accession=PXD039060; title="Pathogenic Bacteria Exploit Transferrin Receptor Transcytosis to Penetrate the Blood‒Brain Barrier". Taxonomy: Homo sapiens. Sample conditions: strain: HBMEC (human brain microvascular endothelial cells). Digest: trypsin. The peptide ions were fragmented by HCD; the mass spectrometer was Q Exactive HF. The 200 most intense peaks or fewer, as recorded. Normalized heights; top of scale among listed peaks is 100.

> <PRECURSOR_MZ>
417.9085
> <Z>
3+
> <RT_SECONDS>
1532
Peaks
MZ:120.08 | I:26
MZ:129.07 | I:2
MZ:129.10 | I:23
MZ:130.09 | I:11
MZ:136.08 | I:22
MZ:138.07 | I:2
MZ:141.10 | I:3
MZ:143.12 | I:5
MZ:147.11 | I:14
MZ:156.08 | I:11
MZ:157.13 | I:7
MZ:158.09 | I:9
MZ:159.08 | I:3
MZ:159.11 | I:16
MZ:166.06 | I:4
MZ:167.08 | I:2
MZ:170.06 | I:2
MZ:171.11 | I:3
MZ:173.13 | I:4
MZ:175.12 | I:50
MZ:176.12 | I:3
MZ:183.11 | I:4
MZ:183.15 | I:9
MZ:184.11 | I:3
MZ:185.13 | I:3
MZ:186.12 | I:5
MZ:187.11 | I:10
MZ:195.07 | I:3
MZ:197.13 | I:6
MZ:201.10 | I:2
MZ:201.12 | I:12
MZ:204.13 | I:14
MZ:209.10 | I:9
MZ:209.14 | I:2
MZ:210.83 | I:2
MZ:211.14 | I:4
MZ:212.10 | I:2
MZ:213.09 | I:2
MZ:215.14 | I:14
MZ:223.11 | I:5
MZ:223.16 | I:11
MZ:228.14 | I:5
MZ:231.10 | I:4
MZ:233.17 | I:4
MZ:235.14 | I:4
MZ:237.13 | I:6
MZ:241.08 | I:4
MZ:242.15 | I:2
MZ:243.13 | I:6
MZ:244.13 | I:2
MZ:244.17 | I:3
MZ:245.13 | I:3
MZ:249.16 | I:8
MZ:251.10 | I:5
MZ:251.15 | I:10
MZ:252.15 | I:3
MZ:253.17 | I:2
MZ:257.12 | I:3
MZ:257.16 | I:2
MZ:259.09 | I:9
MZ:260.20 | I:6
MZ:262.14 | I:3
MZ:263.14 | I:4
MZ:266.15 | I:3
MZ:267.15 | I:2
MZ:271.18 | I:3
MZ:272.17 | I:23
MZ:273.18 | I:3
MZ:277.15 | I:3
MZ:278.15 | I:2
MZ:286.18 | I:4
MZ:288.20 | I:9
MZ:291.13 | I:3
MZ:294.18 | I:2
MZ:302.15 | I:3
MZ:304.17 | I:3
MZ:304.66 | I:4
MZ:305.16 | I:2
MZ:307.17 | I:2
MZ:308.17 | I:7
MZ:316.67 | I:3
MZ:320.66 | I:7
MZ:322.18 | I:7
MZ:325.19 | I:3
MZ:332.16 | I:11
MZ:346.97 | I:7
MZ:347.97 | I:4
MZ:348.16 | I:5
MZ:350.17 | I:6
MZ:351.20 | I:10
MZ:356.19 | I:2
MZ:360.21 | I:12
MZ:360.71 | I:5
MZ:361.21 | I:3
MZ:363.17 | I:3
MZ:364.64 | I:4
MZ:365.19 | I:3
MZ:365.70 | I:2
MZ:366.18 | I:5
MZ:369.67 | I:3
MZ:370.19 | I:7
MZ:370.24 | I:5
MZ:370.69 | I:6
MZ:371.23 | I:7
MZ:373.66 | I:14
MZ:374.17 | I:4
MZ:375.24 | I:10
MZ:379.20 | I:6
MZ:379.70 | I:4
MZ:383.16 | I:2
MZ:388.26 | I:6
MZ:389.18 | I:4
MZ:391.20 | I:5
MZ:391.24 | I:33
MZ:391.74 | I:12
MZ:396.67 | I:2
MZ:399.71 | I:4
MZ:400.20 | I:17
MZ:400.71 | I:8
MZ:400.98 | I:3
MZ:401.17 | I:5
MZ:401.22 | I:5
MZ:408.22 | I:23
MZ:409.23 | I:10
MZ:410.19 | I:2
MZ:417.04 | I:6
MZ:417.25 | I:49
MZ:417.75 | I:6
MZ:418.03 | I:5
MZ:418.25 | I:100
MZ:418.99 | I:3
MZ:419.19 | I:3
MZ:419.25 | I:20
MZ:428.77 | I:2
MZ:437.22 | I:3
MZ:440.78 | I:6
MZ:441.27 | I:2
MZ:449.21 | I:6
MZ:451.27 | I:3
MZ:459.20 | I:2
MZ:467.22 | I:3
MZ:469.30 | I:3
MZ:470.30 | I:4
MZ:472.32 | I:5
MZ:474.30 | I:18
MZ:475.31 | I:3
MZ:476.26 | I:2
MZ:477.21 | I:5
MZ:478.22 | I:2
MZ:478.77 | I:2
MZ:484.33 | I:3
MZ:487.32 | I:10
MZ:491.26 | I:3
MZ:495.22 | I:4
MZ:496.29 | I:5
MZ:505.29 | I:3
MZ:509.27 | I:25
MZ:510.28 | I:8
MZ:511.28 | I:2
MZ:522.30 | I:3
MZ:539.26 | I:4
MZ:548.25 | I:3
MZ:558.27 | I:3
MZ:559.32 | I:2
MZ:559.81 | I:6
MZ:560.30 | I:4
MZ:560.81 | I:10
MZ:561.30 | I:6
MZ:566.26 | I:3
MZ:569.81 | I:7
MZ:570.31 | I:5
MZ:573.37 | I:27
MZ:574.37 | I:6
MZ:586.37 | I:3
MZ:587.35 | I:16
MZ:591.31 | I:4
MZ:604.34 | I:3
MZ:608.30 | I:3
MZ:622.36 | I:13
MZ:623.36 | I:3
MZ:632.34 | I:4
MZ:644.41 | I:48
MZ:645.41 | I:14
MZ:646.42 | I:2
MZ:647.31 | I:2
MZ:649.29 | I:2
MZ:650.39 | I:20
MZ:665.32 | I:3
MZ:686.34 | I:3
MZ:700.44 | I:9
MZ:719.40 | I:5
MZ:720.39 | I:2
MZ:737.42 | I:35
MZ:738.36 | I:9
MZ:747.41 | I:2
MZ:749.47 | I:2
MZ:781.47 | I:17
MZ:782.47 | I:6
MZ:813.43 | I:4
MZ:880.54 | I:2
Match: IEEVHAVVTVR [very high, 99%]
Theoretical neutral mass: 1250.6983 Da; Error: +4.3 ppm; Intensity explained: 24%; Species: Homo sapiens; Precursor neutral mass: 1250.704 Da; Cleavage: one end was not made by the enzyme; Residues the ladder does not order: T9-V10
Ions assigned: {"158.09": "y1-17", "175.12": "y1", "176.12": "y1 iso1", "215.14": "a2", "243.13": "b2", "257.16": "y2-17", "294.18": "y8^3", "304.66": "b5^2", "305.16": "b5^2 iso1", "348.16": "int. EVH-18", "366.18": "int. EVH", "371.23": "int. AVVT", "375.24": "y3", "391.24": "y7^2", "391.74": "y7^2 iso1", "437.22": "int. EVHA", "440.78": "y8^2", "441.27": "y8^2 iso1", "474.30": "y4", "475.31": "y4 iso1", "495.22": "int. EEVH", "496.29": "y9-18^2", "505.29": "y9^2", "560.81": "y10-18^2", "569.81": "y10^2", "570.31": "y10^2 iso1", "573.37": "y5", "574.37": "y5 iso1", "608.30": "b5", "644.41": "y6", "645.41": "y6 iso1", "646.42": "y6 iso2", "781.47": "y7", "782.47": "y7 iso1", "880.54": "y8"}